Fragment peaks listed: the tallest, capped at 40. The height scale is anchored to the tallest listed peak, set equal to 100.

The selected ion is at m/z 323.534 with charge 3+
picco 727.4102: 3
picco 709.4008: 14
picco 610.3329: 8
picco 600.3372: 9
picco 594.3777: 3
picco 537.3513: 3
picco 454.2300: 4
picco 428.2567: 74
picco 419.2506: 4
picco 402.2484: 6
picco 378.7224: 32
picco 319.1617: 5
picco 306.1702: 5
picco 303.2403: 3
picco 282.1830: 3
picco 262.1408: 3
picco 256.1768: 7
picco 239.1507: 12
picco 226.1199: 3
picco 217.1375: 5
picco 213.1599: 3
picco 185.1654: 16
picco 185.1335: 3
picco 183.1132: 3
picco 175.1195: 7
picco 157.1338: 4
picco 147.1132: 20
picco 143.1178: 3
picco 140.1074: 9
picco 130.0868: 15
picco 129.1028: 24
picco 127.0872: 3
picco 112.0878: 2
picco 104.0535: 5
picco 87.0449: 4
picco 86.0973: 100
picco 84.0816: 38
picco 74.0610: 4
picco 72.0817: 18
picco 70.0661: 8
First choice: LVRPK(prop)GDK
Conf.: 85%
Modifications: propionylation on K5
Formula: C43H77N13O12
Matched intensity: 80%
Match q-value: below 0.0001
Protein match: Serpin H1 (SERPINH1, P50454)
Location: 406-413
Species: Homo sapiens
Residues the ladder does not order: P4-K5
Peak labels: 70.0661 immonium P, 72.0817 immonium V, 74.0610 y1++, 84.0816 immonium K-NH3, 86.0973 immonium L/I, 112.0878 immonium R-NH3, 129.1028 y1-H2O, 130.0868 y1-NH3, 147.1132 y1, 185.1335 b3++, 185.1654 a2, 213.1599 b2, 256.1768 int. VR, 262.1408 y2, 282.1830 int. PK(prop), 319.1617 y3, 378.7224 y6++, 419.2506 y7-H2O++, 428.2567 y7++, 454.2300 int. PK(prop)GD, 537.3513 int. VRPK(prop), 600.3372 y5

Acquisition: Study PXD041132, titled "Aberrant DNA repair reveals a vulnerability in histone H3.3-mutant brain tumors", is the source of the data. Sample from Homo sapiens. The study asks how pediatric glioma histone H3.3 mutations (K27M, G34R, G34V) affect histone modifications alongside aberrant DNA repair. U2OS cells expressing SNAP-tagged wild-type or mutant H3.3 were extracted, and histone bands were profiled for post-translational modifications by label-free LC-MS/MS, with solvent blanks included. The protein sample was treated with trypsin for digestion. Note that the data were acquired on Q Exactive HF with HCD fragmentation.